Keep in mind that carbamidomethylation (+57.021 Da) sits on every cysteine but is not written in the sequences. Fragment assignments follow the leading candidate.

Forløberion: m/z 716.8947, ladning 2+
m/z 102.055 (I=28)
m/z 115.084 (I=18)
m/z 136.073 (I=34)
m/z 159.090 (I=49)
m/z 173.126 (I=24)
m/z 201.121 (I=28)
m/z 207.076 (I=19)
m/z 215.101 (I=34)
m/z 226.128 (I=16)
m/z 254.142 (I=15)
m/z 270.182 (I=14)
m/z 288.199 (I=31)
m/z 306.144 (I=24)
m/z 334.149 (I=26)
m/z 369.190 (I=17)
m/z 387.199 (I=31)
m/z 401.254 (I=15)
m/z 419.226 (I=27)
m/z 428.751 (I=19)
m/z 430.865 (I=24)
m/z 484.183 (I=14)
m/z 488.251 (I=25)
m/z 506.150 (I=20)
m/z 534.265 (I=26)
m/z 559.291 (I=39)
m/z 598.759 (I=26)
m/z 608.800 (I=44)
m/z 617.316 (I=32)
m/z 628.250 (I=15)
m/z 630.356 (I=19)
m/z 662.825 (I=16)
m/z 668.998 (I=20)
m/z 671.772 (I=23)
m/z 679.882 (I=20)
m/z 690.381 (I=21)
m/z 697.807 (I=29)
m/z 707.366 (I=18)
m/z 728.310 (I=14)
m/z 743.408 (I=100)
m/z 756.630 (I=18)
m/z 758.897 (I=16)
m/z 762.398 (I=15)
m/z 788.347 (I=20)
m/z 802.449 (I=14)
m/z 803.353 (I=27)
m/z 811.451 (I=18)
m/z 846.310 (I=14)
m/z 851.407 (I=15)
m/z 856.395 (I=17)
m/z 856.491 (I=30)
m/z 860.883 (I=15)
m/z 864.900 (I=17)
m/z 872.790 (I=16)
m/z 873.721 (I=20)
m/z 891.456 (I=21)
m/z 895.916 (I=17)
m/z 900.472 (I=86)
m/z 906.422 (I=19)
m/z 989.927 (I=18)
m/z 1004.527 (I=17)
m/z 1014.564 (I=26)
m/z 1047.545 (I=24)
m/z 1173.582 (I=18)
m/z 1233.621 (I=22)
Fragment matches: y7 743.408, y8 +I 856.491, y8(2+) 428.751, y10 +SA 1014.564, b1 +[Carbamyl]-Y 207.076, b2 +V 306.144, b3 +I 419.226, b6 +SAI 690.381, b4-18 488.251, b5-18 559.291, imm. Y 136.073
Best match: [Carbamyl]-YVISAIPPTLGMK
P(correct): 0.40
Other possibilities: none
Neutral mass: 1431.775 Da

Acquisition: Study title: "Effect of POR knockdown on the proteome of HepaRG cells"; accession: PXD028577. Origin (species): Homo sapiens. Protease used: trypsin. Instrument | 6550 iFunnel Q-TOF LC/MS.